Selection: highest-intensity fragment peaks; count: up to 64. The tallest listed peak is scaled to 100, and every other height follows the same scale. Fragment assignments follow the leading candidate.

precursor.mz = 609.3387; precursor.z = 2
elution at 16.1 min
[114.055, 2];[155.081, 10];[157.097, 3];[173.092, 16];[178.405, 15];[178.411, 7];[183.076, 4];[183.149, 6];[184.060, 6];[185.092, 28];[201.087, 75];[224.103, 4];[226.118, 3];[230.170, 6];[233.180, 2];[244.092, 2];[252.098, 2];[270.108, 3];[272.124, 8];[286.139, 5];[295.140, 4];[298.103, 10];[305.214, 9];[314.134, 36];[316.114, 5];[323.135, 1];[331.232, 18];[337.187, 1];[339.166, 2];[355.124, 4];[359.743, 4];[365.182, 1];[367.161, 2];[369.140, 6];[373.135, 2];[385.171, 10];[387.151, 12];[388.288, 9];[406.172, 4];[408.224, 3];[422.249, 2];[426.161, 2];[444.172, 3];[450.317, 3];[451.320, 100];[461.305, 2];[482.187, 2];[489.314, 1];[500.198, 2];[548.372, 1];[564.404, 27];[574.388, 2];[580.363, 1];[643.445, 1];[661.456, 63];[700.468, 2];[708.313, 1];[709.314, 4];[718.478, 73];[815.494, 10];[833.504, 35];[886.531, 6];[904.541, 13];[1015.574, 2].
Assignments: y1 +K[+304.2071] 451.320, y2 +L 564.404, y3 +P 661.456, y4 +G 718.478, y4^2+ 359.743, y5 +D 833.504, y6 +A 904.541, b1 +[+42.0106]-A 114.055, b2 +A 185.092, b3 +E 314.134, b4 +A 385.171, b5 +D 500.198, y3-18 643.445, y4-18 700.468, y5-18 815.494, y6-18 886.531, y7-18 1015.574, b4-18 367.161, b5-18 482.187, a2 157.097, a3 286.139, internal-GP 155.081, internal-AE-28 173.092, internal-AE-18 183.076, internal-AE 201.087, internal-ADG 244.092, internal-DGP 270.108, internal-AEA 272.124, internal-EAD-18 298.103, internal-EAD 316.114, internal-EADG 373.135, internal-AEAD 387.151, intact tag 305.214
Match: [+42.0106]-AAEADGPLK[+304.2071] 99%
Chemical formula: C47[13C]7H89N11[15N]2O18
Calculated mass: 1216.6624 Da
Backbone bonds with an ion: 8 of 8
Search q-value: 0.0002

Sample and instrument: Source species: Homo sapiens. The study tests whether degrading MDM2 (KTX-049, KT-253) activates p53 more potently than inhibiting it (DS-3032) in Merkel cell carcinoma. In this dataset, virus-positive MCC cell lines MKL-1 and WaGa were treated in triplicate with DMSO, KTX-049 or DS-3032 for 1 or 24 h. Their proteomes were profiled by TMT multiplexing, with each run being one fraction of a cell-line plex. Proteolysis: trypsin. Fragmentation by HCD; spectra measured on Orbitrap Fusion Lumos.